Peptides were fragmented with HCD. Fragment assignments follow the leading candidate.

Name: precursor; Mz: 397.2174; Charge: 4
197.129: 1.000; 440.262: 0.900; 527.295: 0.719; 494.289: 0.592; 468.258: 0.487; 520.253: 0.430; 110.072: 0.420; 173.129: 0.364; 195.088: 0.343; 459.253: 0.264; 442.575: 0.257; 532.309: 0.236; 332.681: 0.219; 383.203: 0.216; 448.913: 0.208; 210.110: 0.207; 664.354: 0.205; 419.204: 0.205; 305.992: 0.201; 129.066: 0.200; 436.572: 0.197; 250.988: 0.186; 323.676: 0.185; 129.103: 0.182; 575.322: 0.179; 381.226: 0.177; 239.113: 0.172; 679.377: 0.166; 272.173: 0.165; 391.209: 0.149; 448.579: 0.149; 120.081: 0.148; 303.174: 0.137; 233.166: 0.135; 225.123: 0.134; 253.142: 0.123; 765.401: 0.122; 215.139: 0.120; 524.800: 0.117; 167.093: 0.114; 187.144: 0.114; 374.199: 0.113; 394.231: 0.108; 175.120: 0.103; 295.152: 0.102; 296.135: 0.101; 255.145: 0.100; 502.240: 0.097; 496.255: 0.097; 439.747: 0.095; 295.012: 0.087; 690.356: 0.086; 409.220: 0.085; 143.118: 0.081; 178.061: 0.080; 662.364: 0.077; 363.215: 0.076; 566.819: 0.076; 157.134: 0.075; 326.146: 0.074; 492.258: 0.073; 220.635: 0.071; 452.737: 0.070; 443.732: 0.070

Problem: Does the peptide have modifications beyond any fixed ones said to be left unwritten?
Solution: No, none to report.

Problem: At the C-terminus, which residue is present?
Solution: R = arginine.

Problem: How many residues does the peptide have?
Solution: It contains 15 residues.

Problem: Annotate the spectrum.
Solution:
y1: 175.120
y2: 272.173
y4: 440.262
y4^2+: 220.635
y5: 527.295
y6: 664.354
y6^2+: 332.681
y7: 765.401
y7^2+: 383.203
y8^2+: 439.747
y9^2+: 468.258
y10^2+: 524.800
y11^2+: 575.322
y13^3+: 448.579
y2-NH3: 255.145
y6-H2O^2+: 323.676
y7-H2O^2+: 374.199
y9-H2O^2+: 459.253
b2-H2O: 225.123
b4-H2O: 419.204
b5-H2O: 520.253
b7-H2O: 690.356
a2: 215.139
internal GH-CO: 167.093
internal GH: 195.088
internal HT: 239.113
internal GHT: 296.135
internal THS: 326.146
internal IGHT: 409.220
imm(H): 110.072
y13^3+ M+1: 448.913

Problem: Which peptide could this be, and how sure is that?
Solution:
1. EIGHTLGLTHSPAPR: confident, 99%

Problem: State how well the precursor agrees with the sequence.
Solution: Taking 397.2166 as the calculated m/z, the error equals +2.0 ppm.

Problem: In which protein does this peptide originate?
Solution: Matrix metalloproteinase-28 (MMP28, Q9H239), residues 241 to 255.

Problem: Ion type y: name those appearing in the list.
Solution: y1, y2, y4, y5, y6, y7, y8, y9, y10, y11 and y13.

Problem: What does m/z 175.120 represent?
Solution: Ion: y1. m/z: 175.120. Corresponds to the last residue (R), charge 1+.